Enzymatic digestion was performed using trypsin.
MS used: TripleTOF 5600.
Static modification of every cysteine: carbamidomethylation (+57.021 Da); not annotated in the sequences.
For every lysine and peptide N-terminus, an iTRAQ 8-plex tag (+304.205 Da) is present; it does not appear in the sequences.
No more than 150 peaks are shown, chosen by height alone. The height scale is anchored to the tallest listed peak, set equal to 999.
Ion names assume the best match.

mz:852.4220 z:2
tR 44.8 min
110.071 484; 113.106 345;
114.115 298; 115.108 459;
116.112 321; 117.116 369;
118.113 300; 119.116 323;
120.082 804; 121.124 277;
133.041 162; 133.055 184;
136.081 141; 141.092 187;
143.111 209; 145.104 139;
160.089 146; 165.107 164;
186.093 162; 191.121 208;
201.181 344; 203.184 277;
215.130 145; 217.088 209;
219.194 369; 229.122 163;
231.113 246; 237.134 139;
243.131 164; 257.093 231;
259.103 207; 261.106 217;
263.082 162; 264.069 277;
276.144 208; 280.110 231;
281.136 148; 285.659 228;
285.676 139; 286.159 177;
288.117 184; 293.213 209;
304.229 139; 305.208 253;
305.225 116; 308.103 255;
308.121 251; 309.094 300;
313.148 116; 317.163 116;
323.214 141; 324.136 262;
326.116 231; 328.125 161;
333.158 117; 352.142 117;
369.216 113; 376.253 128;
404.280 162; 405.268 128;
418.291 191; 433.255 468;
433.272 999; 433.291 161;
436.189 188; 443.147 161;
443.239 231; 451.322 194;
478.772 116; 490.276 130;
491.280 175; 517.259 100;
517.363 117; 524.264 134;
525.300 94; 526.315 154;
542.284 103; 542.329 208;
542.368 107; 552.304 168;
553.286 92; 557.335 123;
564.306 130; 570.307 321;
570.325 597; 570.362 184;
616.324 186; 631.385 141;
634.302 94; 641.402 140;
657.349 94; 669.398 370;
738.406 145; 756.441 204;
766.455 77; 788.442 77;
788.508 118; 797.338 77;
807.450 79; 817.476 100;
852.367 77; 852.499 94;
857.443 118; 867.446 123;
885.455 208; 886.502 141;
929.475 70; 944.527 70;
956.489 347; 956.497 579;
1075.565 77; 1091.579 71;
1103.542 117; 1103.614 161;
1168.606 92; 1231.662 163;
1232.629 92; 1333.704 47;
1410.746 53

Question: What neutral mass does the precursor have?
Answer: 1702.829 Da, i.e. (m/z − 1.00728) × 2.

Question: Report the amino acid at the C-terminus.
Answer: It is phenylalanine (F).

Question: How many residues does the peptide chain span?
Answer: The peptide is 11 residues long.

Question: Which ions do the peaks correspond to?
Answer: 110.071 is Imm-H, 113.106 is reporter ion, 114.115 is reporter ion, 115.108 is reporter ion, 116.112 is reporter ion, 117.116 is reporter ion, 118.113 is reporter ion, 119.116 is reporter ion, 288.117 is int. SEA, 308.103 is y2-H2O+, 326.116 is y2+, 405.268 is a1+, 433.272 is b1+, 443.239 is b5++, 542.329 is a2+, 552.304 is b7++, 570.325 is b2+, 616.324 is b8++, 641.402 is a3+, 669.398 is b3+, 738.406 is b4-H2O+, 756.441 is b4+, 867.446 is b5-H2O+, 885.455 is b5+, 956.497 is b6+

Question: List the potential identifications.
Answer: QHVSEAFQFCF
How sure: 99%

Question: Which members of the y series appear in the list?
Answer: y2.

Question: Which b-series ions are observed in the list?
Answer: b1, b2, b3, b4, b5, b6, b7 and b8.

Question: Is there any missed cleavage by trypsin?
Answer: Zero missed sites.